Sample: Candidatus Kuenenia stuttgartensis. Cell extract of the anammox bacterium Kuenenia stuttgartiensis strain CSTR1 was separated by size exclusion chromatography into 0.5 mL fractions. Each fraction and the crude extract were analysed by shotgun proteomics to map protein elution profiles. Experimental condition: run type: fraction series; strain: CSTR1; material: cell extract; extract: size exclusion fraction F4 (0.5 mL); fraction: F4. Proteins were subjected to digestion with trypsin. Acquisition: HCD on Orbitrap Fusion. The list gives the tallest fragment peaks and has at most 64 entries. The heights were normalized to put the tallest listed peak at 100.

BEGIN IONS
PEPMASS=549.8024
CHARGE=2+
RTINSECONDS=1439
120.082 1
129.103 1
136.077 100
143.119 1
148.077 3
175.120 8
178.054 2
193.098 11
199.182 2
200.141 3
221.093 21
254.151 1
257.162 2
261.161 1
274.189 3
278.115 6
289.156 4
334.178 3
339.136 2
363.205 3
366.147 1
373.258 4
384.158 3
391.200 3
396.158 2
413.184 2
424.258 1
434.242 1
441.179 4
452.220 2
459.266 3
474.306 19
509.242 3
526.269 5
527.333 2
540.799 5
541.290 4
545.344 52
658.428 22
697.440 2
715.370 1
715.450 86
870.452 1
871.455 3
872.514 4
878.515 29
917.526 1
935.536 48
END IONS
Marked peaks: y1 +R 175.120, y2 +V 274.189, y3 +V 373.258, y4 +T 474.306, y5 +A 545.344, y6 +L 658.428, y7 +G 715.450, y8 +Y 878.515, y9 +G 935.536, b2 +YG 221.093, b3 +Y 384.158, b4 +G 441.179, y2-NH3 257.162, y5-H2O 527.333, y7-H2O 697.440, y9-H2O 917.526, y9-H2O^2+ 459.266, b3-H2O 366.147, a2 193.098, a4 413.184, prec-H2O^2+ 540.799, prec-NH3^2+ 541.290, internal-GYG 278.115, internal-YGL 334.178, internal-GYGL 391.200, Imm-Y 136.077
Possible peptides:
  YGYGLATVVR (0.99)
PTMs: none; Calculated monoisotopic mass: 1097.5869 Da; Precursor mass error: +3.0 ppm; Bonds covered: 9 of 9; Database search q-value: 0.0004; Protein match: Similar to ResB-like c-type cytochrome synthesis protein (resB, Q1PZJ2); Position in protein: 78-87; Protein's organism: Kuenenia stuttgartiensis; Neutral mass: 1097.590 Da